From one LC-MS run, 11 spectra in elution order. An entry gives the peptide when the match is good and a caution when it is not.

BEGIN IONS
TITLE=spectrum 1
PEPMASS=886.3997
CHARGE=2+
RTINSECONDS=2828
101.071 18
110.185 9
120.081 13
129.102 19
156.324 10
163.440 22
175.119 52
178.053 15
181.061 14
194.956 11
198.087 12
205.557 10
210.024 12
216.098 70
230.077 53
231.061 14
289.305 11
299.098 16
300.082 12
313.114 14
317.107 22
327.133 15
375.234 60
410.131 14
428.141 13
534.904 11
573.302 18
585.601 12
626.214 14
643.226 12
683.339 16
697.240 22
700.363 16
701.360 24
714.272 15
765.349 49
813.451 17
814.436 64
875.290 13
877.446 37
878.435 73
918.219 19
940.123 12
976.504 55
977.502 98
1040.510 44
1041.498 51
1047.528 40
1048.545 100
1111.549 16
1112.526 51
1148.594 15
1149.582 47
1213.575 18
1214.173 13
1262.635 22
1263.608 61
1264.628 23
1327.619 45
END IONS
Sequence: DNSQNTAYLQM[Oxidation]N[Deamidated]SLR
Match probability: 0.95
Runners-up: none
Explained peaks: Q immonium = 101.071, y1 = 175.119, b2 = 230.077, b3-H2O = 299.098, b3-NH3 = 300.082, b3 = 317.107, y3 = 375.234, b4-NH3 = 428.141, b6-NH3 = 643.226, b7-NH3 = 714.272, y6 = 765.349, y7-CH4SO = 814.436, y7 = 878.435, y8-CH4SO = 977.502, y8 = 1041.498, y9 = 1112.526, y10-CH4SO = 1149.582, y10 = 1213.575, y11 = 1327.619

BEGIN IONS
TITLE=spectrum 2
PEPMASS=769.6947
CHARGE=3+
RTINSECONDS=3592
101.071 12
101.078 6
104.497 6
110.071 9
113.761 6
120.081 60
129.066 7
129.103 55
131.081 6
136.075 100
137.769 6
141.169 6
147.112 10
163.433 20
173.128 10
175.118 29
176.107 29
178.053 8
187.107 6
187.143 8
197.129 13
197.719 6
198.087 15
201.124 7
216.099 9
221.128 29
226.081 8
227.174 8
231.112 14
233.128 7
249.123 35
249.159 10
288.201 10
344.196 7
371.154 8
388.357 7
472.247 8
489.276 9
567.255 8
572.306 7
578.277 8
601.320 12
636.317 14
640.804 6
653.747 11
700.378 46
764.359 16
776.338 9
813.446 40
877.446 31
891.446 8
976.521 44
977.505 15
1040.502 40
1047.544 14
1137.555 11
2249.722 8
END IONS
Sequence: FTISSDNSQNTAYLQM[Oxidation]NSLR at M+1
Match probability: 0.65
Runners-up: FTISSDNSQN[Deamidated]TAYLQM[Oxidation]NSLR (0.10); FTISSDN[Deamidated]SQNTAYLQM[Oxidation]NSLR (0.10)
Deamidation and a 13C precursor both add about 1 Da.
Explained peaks (first sequence): Q immonium = 101.071, F immonium = 120.081, Y immonium = 136.075, int IS-CO = 173.128, y1 = 175.118, int SQ-H2O = 198.087, int IS = 201.124, int SQ = 216.099, a2 = 221.128, b2-H2O = 231.112, b2 = 249.123, y2 = 288.201, b3-H2O = 344.196, y4-NH3 = 472.247, y4 = 489.276, y5 = 636.317, y6 = 764.359, y7 = 877.446, y8-CH4SO = 976.521, y8 = 1040.502

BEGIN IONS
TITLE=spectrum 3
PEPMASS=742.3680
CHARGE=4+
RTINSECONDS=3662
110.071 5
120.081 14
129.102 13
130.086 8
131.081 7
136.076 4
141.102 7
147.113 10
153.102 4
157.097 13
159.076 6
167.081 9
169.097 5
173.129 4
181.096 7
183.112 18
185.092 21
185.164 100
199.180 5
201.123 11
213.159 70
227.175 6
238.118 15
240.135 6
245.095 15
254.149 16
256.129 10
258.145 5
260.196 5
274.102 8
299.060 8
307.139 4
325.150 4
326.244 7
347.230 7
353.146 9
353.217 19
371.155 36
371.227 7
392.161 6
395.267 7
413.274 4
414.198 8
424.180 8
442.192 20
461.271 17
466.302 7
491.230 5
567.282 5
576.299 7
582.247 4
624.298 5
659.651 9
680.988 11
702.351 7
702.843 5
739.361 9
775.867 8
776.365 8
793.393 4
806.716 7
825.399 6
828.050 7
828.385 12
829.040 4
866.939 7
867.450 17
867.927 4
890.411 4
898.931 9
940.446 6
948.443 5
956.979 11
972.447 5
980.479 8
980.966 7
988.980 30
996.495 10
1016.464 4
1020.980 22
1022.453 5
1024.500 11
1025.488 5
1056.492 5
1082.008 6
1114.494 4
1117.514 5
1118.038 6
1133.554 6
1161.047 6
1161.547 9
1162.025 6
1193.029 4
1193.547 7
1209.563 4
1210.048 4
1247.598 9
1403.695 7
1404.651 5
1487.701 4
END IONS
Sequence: VIISAPSADAPMFVMGMNHEKYDNSLK at M+1
Match probability: 0.99
Runners-up: none
Protein's organism: Sus scrofa
Explained peaks: H immonium = 110.071, F immonium = 120.081, y1-H2O = 129.102, y1-NH3 = 130.086, Y immonium = 136.076, y1 = 147.113, a2 = 185.164, b2 = 213.159, int SAP-H2O = 238.118, int SAP = 256.129, y2 = 260.196, int SAD = 274.102, b3 = 326.244, y3 = 347.230, int PSAD = 371.155, b4-H2O = 395.267, b4 = 413.274, int PSADA = 442.192, y4 = 461.271, b5-H2O = 466.302, y9 2+ = 567.282, y5 = 576.299, y10 2+ = 624.298, y17 3+ = 680.988, y6 = 739.361, y22 3+ = 828.050, y22 3+ iso1 = 828.385, y7 = 867.450, b26 3+ = 940.446, y16 2+ = 972.447, y8 = 996.495, y17 2+ = 1020.980, y18 2+ = 1056.492, y9 = 1133.554, y21 2+ = 1193.029, y10 = 1247.598

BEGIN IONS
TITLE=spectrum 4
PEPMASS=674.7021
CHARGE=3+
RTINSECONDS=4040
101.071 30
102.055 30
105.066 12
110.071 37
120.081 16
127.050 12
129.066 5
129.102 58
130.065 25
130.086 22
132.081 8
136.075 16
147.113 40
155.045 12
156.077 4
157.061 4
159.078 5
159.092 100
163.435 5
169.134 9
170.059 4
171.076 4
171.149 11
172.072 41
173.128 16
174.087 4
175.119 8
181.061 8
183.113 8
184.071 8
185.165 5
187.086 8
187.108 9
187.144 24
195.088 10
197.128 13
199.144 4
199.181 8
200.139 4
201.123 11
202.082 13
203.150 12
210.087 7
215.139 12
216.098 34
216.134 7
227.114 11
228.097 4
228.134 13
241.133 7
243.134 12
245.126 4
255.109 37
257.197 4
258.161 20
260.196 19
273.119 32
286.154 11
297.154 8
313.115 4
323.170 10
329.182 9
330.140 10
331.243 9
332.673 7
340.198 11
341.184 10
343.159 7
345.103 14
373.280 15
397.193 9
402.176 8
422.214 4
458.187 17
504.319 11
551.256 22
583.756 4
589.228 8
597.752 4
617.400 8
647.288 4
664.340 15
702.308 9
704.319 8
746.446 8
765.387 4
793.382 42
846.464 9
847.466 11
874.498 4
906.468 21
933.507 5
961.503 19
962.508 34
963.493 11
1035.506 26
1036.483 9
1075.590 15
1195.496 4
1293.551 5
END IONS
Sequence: HGVQELEIELQSQLSK[Propionyl]K
Match probability: 0.55
Runners-up: none
Explained peaks: Q immonium = 101.071, E immonium = 102.055, H immonium = 110.071, y1-H2O = 129.102, y1-NH3 = 130.086, y1 = 147.113, b2 = 195.088, y3-NH3 2+ = 201.123, int LQS = 329.182, b6 2+ = 332.673, b7 2+ = 397.193, b4 = 422.214, b5 = 551.256, b6 = 664.340, y6 = 746.446, a7 = 765.387, b7 = 793.382, y7 = 874.498, b8 = 906.468, b9 = 1035.506

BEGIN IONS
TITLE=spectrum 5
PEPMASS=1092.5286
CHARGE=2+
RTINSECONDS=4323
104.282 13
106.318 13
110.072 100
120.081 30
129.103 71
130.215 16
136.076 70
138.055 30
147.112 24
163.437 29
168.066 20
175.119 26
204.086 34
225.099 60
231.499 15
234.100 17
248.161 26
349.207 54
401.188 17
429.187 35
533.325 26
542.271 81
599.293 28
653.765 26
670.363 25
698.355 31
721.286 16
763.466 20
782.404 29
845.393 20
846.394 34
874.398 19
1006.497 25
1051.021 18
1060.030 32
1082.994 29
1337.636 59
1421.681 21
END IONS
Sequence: HSGFLGVM[Oxidation]PAYSAAEDALTTK at M+2
Match probability: 0.99
Runners-up: none
Explained peaks: H immonium = 110.072, F immonium = 120.081, y1-H2O = 129.103, Y immonium = 136.076, y1 = 147.112, b2 = 225.099, y2 = 248.161, y3 = 349.207, a4 = 401.188, b4 = 429.187, y5 = 533.325, b5 = 542.271, b6 = 599.293, a7 = 670.363, b7 = 698.355, b8 = 845.393, b8 iso1 = 846.394, y10 = 1006.497, p-NH3 2+ = 1082.994, y13 = 1337.636

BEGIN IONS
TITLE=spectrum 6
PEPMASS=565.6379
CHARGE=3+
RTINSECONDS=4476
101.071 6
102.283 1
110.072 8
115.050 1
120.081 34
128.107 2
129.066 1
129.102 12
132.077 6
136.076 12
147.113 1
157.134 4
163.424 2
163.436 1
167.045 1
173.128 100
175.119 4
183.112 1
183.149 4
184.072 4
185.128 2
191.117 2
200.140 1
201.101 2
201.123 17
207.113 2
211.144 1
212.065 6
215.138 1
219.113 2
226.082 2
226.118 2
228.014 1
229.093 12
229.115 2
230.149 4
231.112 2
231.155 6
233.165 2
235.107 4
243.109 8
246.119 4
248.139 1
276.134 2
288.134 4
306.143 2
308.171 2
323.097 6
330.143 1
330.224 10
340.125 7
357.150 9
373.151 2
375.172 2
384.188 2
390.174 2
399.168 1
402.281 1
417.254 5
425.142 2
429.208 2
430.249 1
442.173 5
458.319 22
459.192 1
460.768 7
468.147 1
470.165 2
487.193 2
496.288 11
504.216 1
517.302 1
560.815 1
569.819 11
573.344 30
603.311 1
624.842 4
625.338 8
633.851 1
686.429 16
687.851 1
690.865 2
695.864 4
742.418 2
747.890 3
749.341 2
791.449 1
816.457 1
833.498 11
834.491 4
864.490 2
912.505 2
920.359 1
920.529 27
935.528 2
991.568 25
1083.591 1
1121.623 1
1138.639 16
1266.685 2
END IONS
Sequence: not identified

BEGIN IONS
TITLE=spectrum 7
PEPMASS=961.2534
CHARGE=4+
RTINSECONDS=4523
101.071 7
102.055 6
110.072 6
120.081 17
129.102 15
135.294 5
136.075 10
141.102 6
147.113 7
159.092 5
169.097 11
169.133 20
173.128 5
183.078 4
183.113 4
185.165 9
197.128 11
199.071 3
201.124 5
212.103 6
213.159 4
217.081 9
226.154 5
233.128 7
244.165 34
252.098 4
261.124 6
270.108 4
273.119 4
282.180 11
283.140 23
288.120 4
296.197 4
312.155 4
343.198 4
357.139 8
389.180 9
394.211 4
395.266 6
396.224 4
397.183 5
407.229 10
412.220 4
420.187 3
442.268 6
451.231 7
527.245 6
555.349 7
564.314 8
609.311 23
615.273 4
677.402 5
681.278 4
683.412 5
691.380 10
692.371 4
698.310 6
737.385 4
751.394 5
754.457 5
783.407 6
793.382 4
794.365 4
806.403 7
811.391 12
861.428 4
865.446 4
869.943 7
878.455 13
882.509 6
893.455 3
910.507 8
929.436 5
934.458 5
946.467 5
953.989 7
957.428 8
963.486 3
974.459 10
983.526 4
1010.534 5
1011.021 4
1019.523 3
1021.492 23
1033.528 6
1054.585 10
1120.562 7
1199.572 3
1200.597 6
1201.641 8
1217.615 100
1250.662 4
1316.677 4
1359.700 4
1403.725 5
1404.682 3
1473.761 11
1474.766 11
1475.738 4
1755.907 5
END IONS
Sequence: VDKVIQAQTAFSANPANPAILSEASVPVSQDGNLYPK at M+2
Match probability: 0.99
Runners-up: none
Protein's organism: Sus scrofa
Explained peaks: Q immonium = 101.071, E immonium = 102.055, F immonium = 120.081, y1-H2O = 129.102, Y immonium = 136.075, int PA-CO = 141.102, y1 = 147.113, int PA = 169.097, int VP-CO = 169.133, int LS-CO = 173.128, int LS-H2O = 183.113, int VI-CO = 185.165, int VP = 197.128, int SE-H2O = 199.071, int LS = 201.124, int NP = 212.103, int VI = 213.159, int SE = 217.081, y2-H2O = 226.154, int YP-CO = 233.128, y2 = 244.165, int YP = 261.124, int SEA-H2O = 270.108, int SAN = 273.119, int PAI = 282.180, int ANP = 283.140, int SEA = 288.120, int VPV = 296.197, b3 = 343.198, int PAIL = 395.266, int NPAI = 396.224, int NPAN = 397.183, y3 = 407.229, int PVSQ = 412.220, int FSAN = 420.187, b4 = 442.268, int PANPA = 451.231, int PVSQD = 527.245, b5 = 555.349, int PANPAI = 564.314, y11 2+ = 609.311, b6 = 683.412, y6 = 691.380, b14 2+ = 737.385, b7 = 754.457, y15-H2O 2+ = 793.382, y7 = 806.403, b17-NH3 2+ = 869.943, b17 2+ = 878.455, b8 = 882.509, y17-H2O 2+ = 893.455, y8 = 934.458, b19-NH3 2+ = 953.989, b20-NH3 2+ = 1010.534, y9 = 1021.492, b10 = 1054.585, y10 = 1120.562, y11-NH3 = 1200.597, b11 = 1201.641, y11 = 1217.615, y12 = 1316.677, b13 = 1359.700, y13 = 1403.725, b14 = 1473.761, y14 = 1474.766, b17 = 1755.907

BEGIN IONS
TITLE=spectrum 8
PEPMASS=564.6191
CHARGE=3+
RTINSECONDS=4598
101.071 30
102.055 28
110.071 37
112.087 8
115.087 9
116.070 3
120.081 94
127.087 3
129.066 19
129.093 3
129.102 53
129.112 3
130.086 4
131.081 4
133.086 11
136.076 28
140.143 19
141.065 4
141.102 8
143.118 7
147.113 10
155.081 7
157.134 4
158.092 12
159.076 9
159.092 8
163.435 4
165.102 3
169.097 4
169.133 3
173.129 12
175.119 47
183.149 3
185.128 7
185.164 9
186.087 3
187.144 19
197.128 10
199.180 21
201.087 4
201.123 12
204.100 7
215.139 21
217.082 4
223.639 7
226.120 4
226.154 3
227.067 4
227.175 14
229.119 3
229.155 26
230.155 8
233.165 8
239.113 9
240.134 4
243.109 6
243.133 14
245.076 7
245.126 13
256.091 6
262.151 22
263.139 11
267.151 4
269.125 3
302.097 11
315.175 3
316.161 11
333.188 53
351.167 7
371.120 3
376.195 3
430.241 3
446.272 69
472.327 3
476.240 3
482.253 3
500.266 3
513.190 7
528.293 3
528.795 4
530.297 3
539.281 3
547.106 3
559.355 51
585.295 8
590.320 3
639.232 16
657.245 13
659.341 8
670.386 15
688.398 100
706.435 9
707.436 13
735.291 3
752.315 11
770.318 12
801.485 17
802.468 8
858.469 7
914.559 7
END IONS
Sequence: GAGTDEAC[+71.0371]LIEILASR at M+2
Match probability: 0.90
Runners-up: none
Explained peaks: a2 = 101.071, E immonium = 102.055, R-NH3 immonium = 112.087, b2 = 129.066, R immonium = 129.112, a3 = 158.092, y1 = 175.119, b3 = 186.087, y4 2+ = 223.639, y2-NH3 = 245.126, y2 = 262.151, b4-H2O = 269.125, y3-H2O = 315.175, y3-NH3 = 316.161, y3 = 333.188, y4 = 446.272, b6-H2O = 513.190, y5 = 559.355, y6-H2O = 670.386, y6 = 688.398, y7 = 801.485, y8 = 914.559

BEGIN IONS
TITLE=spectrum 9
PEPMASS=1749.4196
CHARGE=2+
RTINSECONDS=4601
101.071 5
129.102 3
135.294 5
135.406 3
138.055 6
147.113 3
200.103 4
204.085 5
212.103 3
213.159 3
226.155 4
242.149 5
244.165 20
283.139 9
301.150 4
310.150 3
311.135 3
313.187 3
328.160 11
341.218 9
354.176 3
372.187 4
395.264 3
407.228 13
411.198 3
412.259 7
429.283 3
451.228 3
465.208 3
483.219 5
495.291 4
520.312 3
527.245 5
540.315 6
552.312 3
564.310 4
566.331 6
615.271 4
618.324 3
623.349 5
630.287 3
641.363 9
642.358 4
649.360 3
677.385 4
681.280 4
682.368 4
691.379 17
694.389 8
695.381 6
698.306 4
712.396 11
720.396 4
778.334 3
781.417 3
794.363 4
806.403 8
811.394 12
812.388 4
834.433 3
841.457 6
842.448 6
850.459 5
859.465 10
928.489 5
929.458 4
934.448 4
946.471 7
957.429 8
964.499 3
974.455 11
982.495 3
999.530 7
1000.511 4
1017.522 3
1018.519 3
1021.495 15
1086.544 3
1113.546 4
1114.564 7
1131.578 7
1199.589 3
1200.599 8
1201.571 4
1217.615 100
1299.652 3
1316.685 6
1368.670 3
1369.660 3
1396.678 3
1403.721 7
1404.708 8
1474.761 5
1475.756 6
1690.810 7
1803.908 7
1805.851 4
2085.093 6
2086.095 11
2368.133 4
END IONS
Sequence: VIQAQTAFSANPANPAILSEASVPVSQDGNLYPK
Match probability: 0.90
Runners-up: none
Protein's organism: Sus scrofa
Explained peaks: Q immonium = 101.071, y1-H2O = 129.102, y1 = 147.113, int QA = 200.103, int NP = 212.103, b2 = 213.159, y2-H2O = 226.155, int IQ = 242.149, y2 = 244.165, int ANP = 283.139, int AQT = 301.150, int IQA = 313.187, int QAQ = 328.160, b3 = 341.218, int ANPA = 354.176, int AQTA = 372.187, int PAIL = 395.264, y3 = 407.228, b4 = 412.259, int PANPA = 451.228, y4 = 520.312, int PVSQD = 527.245, b5 = 540.315, int PANPAI = 564.310, b6-H2O = 623.349, b6 = 641.363, y6 = 691.379, b7-H2O = 694.389, b7-NH3 = 695.381, b7 = 712.396, y7 = 806.403, b8-H2O = 841.457, b8-NH3 = 842.448, b8 = 859.465, b9-H2O = 928.489, b10-H2O = 999.530, b10-NH3 = 1000.511, b10 = 1017.522, b10 iso1 = 1018.519, y9 = 1021.495, b11-NH3 = 1114.564, b11 = 1131.578, y11-H2O = 1199.589, y11-NH3 = 1200.599, y11 = 1217.615, b13 = 1299.652, y12 = 1316.685, b14-NH3 = 1396.678, y13 = 1403.721, y14 = 1474.761, y14 iso1 = 1475.756, y16 = 1690.810, y17 = 1803.908, y20 = 2085.093, y20 iso1 = 2086.095

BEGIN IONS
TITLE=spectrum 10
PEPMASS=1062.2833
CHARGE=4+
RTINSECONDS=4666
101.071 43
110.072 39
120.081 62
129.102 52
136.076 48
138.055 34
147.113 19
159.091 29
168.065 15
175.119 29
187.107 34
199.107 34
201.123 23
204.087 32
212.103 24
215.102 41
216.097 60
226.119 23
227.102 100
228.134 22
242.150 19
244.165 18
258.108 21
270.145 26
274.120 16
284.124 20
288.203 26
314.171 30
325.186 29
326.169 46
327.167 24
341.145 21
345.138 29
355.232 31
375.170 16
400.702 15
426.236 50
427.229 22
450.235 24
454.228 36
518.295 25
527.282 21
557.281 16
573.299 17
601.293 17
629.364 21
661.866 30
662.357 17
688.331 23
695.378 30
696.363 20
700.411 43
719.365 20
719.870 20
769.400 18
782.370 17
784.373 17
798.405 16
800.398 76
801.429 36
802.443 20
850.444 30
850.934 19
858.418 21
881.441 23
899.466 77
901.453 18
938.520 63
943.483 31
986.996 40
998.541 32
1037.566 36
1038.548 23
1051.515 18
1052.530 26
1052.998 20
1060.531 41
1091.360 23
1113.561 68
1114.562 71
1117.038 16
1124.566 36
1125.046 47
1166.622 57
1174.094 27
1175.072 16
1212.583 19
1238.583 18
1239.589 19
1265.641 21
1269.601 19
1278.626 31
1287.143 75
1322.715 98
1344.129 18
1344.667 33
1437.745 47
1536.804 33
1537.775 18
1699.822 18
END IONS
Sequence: TPQVTC[+71.0371]VVVDVSQENPEVQFSWYVDGVEVHTAQTRPK at M+3
Match probability: 0.70
Runners-up: TPQVTC[+71.0371]VVVDVSQEN[+0.9840]PEVQFSWYVDGVEVHTAQTRPK at M+2 (0.15)
Deamidation and a 13C precursor both add about 1 Da.
Explained peaks (first sequence): Q immonium = 101.071, H immonium = 110.072, F immonium = 120.081, y1-H2O = 129.102, Y immonium = 136.076, y1 = 147.113, W immonium = 159.091, int VS = 187.107, b2 = 199.107, int VT = 201.123, int NP = 212.103, int VD = 215.102, int SQ = 216.097, int PQ = 226.119, int PE = 227.102, int QV = 228.134, y2 = 244.165, int QE = 258.108, int C[+71.0371]V = 274.120, int VVD = 314.171, int PQV = 325.186, int PEV = 326.169, b3 = 327.167, int ENP = 341.145, int SQE = 345.138, int VTC[+71.0371] = 375.170, b4 = 426.236, int PEVQ = 454.228, b5 = 527.282, y5 = 629.364, y12 2+ = 661.866, int PEVQFS = 688.331, y6 = 700.411, b7 = 800.398, y15 2+ = 850.444, b8 = 899.466, y8 = 938.520, y16 2+ = 943.483, y17 2+ = 986.996, b9 = 998.541, y18-H2O 2+ = 1051.515, y18 2+ = 1060.531, b10 = 1113.561, b10 iso1 = 1114.562, y19 2+ = 1124.566, y10 = 1166.622, y20 2+ = 1174.094, y32 3+ = 1239.589, y22-NH3 2+ = 1278.626, y22 2+ = 1287.143, y12 = 1322.715, y13 = 1437.745, y14 = 1536.804

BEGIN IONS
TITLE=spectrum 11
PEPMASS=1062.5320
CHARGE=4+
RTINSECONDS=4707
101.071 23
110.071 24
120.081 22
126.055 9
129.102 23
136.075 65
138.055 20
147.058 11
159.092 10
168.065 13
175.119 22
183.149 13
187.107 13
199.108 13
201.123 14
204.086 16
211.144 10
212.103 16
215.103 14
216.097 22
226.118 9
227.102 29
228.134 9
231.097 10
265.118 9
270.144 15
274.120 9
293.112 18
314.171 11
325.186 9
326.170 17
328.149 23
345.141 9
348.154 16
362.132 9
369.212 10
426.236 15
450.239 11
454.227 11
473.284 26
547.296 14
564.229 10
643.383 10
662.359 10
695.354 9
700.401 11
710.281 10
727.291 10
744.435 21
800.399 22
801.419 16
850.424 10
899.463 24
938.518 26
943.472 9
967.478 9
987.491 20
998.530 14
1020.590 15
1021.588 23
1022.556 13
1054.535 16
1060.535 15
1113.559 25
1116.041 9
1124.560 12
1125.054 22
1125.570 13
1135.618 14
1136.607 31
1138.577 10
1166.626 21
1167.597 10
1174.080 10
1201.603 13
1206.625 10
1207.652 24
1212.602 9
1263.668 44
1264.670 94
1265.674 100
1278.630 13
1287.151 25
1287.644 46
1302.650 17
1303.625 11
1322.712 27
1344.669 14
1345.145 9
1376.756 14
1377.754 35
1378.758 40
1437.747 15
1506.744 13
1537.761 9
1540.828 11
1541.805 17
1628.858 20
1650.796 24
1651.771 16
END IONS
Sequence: TPEVTC[+71.0371]VVVDVSQENPEVQFSWYVDGVEVHTAQTRPK at M+3
Match probability: 0.65
Runners-up: TPEVTC[+71.0371]VVVDVSQEN[+0.9840]PEVQFSWYVDGVEVHTAQTRPK at M+2 (0.20)
Deamidation and a 13C precursor both add about 1 Da.
Explained peaks (first sequence): Q immonium = 101.071, H immonium = 110.071, F immonium = 120.081, y1-H2O = 129.102, Y immonium = 136.075, W immonium = 159.092, b2 = 199.108, int VVD = 314.171, int PEV = 326.170, b3 = 328.149, int SQE = 345.141, int PEVQ = 454.227, y6 = 700.401, y8 = 938.518, y16 2+ = 943.472, y18 2+ = 1060.535, y19-NH3 2+ = 1116.041, y19 2+ = 1124.560, y19 2+ iso1 = 1125.054, y10 = 1166.626, y20 2+ = 1174.080, y11 = 1265.674, y22-NH3 2+ = 1278.630, y22 2+ = 1287.151, y22 2+ iso1 = 1287.644, y12 = 1322.712, y13 = 1437.747

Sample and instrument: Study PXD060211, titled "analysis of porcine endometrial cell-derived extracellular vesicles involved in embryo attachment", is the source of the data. Origin (species): Sus scrofa domesticus. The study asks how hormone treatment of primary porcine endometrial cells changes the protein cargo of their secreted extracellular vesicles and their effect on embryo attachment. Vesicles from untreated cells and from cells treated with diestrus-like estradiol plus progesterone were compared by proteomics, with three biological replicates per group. EVs isolated from serum-free conditioned medium of primary endometrial cells; proteins separated by 12.5% SDS-PAGE, in-gel trypsin digestion; nano-RP C18 LC (100 min gradient) on Q Exactive Plus, DDA; emPAI quantification. Sample details: strain: primary endometrial cells; material: extracellular vesicles from cell culture medium; medium: DMEM without fetal bovine serum. Protein digestion was performed with trypsin.